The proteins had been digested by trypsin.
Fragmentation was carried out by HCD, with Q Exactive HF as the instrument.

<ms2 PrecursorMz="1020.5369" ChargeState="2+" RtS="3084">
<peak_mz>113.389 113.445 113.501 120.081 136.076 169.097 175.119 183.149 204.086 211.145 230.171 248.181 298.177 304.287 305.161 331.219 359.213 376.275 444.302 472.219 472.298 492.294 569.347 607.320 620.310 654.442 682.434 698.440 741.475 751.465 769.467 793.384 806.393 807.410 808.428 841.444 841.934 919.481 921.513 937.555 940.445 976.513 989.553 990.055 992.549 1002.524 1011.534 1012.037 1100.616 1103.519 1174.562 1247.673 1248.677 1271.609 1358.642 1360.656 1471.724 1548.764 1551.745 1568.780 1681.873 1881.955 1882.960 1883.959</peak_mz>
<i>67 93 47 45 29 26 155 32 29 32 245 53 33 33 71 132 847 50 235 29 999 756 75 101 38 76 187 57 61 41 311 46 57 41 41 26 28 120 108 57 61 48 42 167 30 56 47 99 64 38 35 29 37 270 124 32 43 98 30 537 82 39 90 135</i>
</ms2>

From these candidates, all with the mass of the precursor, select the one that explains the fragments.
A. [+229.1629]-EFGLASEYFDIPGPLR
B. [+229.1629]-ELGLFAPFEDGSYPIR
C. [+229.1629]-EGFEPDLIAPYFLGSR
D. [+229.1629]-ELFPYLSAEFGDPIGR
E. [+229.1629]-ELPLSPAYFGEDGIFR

E - [+229.1629]-ELPLSPAYFGEDGIFR. Matched b and y fragment ions: 4 for A, 7 for B, 4 for C, 7 for D and 22 for E.

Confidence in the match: high, 99%
Fragment ions: b2 at 472.298, b1 at 359.213, y4 at 492.294, y14 at 1568.780, b5 at 769.467, y11 at 1271.609, whole tag at 230.171, a2 at 444.302, b4 at 682.434, y1 at 175.119, a1 at 331.219, y12 at 1358.642, y5 at 607.320, parent-NH3^2+ at 1012.037, b12 at 1548.764, y15 at 1681.873, a4 at 654.442, b3 at 569.347, y2-NH3 at 305.161, b8 at 1100.616, y8 at 940.445, a5 at 741.475, b7 at 937.555, parent-H2O^2+ at 1011.534, y7 at 793.384, Imm-F at 120.081, y13 at 1471.724, b5-H2O at 751.465, y9 at 1103.519, b9 isotope at 1248.677, y10 at 1174.562, int PLS at 298.177, int LP at 211.145, int LP-CO at 183.149, y14-NH3 at 1551.745, Imm-Y at 136.076, b9 at 1247.673, y15^2+ at 841.444, int PA at 169.097